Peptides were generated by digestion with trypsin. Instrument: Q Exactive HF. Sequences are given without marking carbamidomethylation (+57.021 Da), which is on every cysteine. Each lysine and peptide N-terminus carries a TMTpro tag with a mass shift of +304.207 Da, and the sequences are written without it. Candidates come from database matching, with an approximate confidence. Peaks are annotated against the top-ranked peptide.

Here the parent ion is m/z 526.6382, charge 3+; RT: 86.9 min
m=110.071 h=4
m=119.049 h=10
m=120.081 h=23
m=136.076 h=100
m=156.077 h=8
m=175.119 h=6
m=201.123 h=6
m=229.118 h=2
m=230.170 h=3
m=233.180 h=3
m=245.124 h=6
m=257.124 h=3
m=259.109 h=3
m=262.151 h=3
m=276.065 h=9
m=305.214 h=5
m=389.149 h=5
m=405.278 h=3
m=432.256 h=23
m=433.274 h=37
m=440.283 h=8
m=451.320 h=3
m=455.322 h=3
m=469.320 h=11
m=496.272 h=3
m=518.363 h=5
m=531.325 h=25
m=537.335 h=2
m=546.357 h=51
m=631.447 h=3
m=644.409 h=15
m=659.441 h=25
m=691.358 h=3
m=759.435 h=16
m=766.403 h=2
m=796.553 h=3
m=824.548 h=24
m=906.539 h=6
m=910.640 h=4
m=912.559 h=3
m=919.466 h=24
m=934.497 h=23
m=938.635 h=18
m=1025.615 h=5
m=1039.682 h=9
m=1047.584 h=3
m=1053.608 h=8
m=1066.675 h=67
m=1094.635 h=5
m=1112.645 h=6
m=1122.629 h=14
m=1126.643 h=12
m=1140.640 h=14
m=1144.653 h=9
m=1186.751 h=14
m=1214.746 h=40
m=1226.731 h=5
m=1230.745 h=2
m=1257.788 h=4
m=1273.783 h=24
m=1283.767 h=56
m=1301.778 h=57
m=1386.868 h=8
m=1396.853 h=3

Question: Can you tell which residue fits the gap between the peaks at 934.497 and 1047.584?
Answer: Gap 113.087: leucine or isoleucine (L/I), residue mass 113.084.

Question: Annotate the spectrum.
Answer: 175.119 y1+, 262.151 y2+, 432.256 y4+, 531.325 y5+, 644.409 y6+, 759.435 y7+, 919.466 y8+, 433.274 b1+, 546.357 b2+, 659.441 b3+, 934.497 b5+, 1047.584 b6+, 245.124 y2-NH3+, 405.278 a1+, 518.363 a2+, 631.447 a3+, 389.149 internal-LCD, 305.214 whole tag

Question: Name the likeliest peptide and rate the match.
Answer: QLLCDLVGISR
Reliability: almost certain
Could also be: none close

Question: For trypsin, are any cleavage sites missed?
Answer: It has none.

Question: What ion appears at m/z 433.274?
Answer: At m/z 433.274 the ion is b1+, which denotes the first residue (Q), charge 1+.